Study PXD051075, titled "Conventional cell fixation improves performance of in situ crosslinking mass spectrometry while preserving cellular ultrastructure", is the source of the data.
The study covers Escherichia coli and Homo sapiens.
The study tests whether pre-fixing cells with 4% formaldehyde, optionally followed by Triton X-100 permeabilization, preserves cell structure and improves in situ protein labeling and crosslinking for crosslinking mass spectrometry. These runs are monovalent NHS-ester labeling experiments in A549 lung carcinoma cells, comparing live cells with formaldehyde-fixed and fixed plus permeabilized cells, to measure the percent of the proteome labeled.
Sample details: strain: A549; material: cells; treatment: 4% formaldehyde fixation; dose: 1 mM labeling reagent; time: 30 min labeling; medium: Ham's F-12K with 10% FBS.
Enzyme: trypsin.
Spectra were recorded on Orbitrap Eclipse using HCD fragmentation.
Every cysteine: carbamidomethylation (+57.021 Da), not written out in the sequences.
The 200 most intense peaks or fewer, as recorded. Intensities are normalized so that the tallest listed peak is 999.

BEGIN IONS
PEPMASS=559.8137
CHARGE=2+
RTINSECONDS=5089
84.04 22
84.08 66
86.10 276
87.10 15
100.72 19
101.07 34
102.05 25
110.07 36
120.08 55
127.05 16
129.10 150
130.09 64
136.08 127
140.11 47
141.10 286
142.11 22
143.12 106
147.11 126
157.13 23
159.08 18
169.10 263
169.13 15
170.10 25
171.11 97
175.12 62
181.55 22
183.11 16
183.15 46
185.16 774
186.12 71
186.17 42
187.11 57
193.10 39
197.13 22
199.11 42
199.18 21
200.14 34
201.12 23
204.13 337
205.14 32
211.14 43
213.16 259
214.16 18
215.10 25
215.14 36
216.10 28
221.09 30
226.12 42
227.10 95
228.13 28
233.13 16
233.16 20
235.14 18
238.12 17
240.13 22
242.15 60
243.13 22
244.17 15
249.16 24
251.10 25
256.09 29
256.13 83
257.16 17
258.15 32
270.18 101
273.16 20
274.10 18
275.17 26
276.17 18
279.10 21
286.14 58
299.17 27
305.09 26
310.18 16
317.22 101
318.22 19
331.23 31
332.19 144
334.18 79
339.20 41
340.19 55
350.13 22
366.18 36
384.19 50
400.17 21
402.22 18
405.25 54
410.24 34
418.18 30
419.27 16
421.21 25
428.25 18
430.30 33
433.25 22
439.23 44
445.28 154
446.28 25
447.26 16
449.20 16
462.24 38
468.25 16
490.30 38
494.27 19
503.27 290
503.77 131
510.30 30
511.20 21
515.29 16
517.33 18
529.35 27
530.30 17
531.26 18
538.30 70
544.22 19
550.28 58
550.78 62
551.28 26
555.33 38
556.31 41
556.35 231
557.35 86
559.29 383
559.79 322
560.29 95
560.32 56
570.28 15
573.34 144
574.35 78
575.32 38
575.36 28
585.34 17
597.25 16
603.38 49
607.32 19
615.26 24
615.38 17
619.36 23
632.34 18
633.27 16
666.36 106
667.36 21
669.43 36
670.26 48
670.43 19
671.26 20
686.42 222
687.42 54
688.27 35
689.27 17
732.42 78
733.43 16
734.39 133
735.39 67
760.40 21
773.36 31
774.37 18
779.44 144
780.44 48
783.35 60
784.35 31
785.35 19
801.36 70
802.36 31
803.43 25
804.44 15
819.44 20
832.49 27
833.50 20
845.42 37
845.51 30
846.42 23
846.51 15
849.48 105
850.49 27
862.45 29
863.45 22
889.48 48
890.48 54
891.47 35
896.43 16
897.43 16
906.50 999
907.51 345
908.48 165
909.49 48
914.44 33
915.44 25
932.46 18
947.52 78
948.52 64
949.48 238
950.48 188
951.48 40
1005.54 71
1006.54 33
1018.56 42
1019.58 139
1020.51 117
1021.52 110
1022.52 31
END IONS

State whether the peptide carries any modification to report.
None to report.

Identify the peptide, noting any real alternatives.
* LPELQVYTR (prob. 0.99)

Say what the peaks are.
84.04: imm(E-H2O)
86.10: imm(L/I)
87.10: imm(L/I) isotope
101.07: imm(Q)
102.05: imm(E)
136.08: imm(Y)
175.12: y1
183.15: a2
211.14: b2
276.17: y2
340.19: b3
439.23: y3
494.27: y8-H2O 2+
503.27: y8 2+
503.77: y8 2+ isotope
538.30: y4
666.36: y5
667.36: y5 isotope
779.44: y6
780.44: y6 isotope
890.48: y7-H2O
908.48: y7
909.49: y7 isotope
1005.54: y8
1006.54: y8 isotope
Probable second peptide in the scan: VLGYIQLGQK (2+, m/z 559.83): y1 147.11, b2 213.16, b3 270.18, y2 275.17, y3 332.19, b4 433.25, y4 445.28, y5 573.34, y6 686.42, y7 849.48, y8 906.50, y9 1019.58